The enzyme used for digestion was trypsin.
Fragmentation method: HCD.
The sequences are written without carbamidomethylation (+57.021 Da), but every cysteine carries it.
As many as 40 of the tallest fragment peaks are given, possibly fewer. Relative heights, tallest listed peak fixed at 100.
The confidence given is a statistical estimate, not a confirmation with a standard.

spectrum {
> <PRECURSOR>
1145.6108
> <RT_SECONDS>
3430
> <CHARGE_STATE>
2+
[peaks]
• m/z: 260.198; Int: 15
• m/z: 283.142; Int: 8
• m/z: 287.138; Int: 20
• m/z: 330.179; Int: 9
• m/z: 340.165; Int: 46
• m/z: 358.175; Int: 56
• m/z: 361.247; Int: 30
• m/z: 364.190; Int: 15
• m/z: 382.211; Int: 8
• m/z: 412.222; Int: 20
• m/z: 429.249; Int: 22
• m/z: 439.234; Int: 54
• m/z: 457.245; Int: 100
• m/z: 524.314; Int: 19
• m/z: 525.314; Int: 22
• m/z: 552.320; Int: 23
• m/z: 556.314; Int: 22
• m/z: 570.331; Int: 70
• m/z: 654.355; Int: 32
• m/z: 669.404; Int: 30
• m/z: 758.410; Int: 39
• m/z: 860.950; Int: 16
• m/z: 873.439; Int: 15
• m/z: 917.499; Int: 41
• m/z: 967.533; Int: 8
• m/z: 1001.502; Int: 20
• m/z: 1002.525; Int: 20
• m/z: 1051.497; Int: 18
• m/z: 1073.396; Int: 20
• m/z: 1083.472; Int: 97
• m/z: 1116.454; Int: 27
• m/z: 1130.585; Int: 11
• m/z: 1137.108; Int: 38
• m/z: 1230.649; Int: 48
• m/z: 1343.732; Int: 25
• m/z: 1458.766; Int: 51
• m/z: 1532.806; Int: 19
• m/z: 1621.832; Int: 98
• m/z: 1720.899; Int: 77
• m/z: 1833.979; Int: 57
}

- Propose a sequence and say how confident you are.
    GSAAAVIVYDITKQDSFYTLK (99%)

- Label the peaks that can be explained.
  y2+ (260.198) | b4+ (287.138) | a5+ (330.179) | b5-H2O+ (340.165) | b5+ (358.175) | y3+ (361.247) | a6+ (429.249) | b6-H2O+ (439.234) | b6+ (457.245) | y4+ (524.314) | b7-H2O+ (552.320) | b7+ (570.331) | y5-NH3+ (654.355) | b8+ (669.404) | y6+ (758.410) | y14++ (860.950) | y7+ (873.439) | y15++ (917.499) | y8+ (1001.502) | precursor-NH3++ (1137.108) | y10+ (1230.649) | y11+ (1343.732) | y12+ (1458.766) | b15+ (1532.806) | y13+ (1621.832) | y14+ (1720.899) | y15+ (1833.979)

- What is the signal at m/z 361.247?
  Ion: y3+. m/z: 361.247. Corresponds to the last 3 residues (TLK), charge 1+.

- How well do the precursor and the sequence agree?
  The error is +7.8 ppm relative to the theoretical m/z of 1145.6019.

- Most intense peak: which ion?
  Identity of m/z 457.245: b6+ - the first 6 residues (GSAAAV), charge 1+.